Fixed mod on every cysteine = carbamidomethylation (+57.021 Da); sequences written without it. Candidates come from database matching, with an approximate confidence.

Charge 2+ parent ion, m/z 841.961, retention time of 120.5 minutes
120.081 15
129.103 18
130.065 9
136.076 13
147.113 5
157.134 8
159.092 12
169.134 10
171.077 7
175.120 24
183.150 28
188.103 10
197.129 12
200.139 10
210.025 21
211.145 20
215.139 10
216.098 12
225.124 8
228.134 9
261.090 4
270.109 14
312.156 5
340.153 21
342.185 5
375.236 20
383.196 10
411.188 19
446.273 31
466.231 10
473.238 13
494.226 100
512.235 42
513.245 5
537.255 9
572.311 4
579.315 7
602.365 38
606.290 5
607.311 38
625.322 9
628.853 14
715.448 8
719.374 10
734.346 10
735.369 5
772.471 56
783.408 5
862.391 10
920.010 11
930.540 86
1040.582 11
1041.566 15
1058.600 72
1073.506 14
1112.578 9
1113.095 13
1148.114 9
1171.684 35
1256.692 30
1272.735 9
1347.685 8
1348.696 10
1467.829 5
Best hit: (-17.03)-QLDATLQSAGLGVASIR, probability 0.99
Modified residues: cyclisation to pyroglutamate on the N-terminus | Elemental formula: C72H123N21O25 | Explained intensity: 64% | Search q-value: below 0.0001 | Neutral mass: 1681.907 Da
Marked peaks:
mz,ion
494.226,b5-H2O+
930.540,y10+
1058.600,y11+
772.471,y8+
512.235,b5+
602.365,y6+
607.311,b6-H2O+
1171.684,y12+
446.273,y4+
175.120,y1+
340.153,b3+
375.236,y3+
411.188,b4+
1041.566,y11-NH3+
197.129,a2+
216.098,internal QS
1040.582,y11-H2O+
215.139,internal TL
383.196,a4+
188.103,internal QS-CO
228.134,internal GLG
625.322,b6+
1272.735,y13+
715.448,y7+
225.124,b2+
312.156,a3+
735.369,b7-H2O+

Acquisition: Digested with trypsin. Acquisition instrument: Q Exactive.